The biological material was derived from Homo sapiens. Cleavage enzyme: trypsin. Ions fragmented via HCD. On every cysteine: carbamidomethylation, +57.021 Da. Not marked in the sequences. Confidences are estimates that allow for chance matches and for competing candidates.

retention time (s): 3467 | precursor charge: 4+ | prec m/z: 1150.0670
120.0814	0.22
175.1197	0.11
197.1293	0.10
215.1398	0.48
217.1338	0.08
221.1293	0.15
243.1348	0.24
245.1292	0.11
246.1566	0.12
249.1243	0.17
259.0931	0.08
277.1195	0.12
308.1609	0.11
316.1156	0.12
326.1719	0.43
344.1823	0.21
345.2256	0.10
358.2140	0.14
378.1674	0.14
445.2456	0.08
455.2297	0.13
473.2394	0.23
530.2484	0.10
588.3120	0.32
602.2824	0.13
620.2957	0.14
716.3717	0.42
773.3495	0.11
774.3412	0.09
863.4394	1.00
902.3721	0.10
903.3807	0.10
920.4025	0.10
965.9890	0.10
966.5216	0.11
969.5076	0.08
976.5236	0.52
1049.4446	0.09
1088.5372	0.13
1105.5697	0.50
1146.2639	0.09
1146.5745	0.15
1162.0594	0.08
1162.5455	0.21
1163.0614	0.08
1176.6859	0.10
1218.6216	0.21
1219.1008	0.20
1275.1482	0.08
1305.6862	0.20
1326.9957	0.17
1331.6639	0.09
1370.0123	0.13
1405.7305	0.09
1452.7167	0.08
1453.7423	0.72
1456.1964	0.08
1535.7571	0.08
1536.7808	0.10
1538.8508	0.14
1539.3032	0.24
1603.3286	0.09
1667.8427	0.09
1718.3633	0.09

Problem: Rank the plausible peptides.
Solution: EITFENGEELTEEGLPFLILFHMKEDTESLEIFQNEVAR
Match confidence: 99%

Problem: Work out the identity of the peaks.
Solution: 120.08 (Imm-F), 175.12 (y1), 215.14 (a2), 217.13 (internal-PF-CO), 221.13 (internal-TF-CO), 243.13 (b2), 245.13 (internal-PF), 246.16 (y2), 249.12 (internal-TF), 259.09 (internal-EE), 277.12 (internal-FE), 316.12 (internal-GEE), 326.17 (b3-H2O), 344.18 (b3), 345.23 (y3), 358.21 (internal-LPF), 378.17 (internal-TFE), 473.24 (b4-H2O), 588.31 (y5), 602.28 (b5-H2O), 620.30 (b5), 716.37 (y6), 773.35 (b7-H2O), 774.34 (b7-NH3), 863.44 (y7), 903.38 (b8-NH3), 920.40 (b8), 969.51 (y24+++), 976.52 (y8), 1049.44 (b9), 1105.57 (y9), 1162.06 (y19++), 1275.15 (y21++), 1305.69 (y11), 1453.74 (y24++), 1603.33 (y27++), 1667.84 (y28++), 1718.36 (y29++)

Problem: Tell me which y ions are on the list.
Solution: y1, y2, y3, y5, y6, y7, y8, y9, y11, y19, y21, y24, y27, y28 and y29.

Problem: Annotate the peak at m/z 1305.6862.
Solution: For m/z 1305.6862, the assignment is y11: the last 11 residues (SLEIFQNEVAR), charge 1+.

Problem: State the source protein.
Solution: Endoplasmic reticulum resident protein 44 (ERP44, Q9BS26), residues 247 to 285.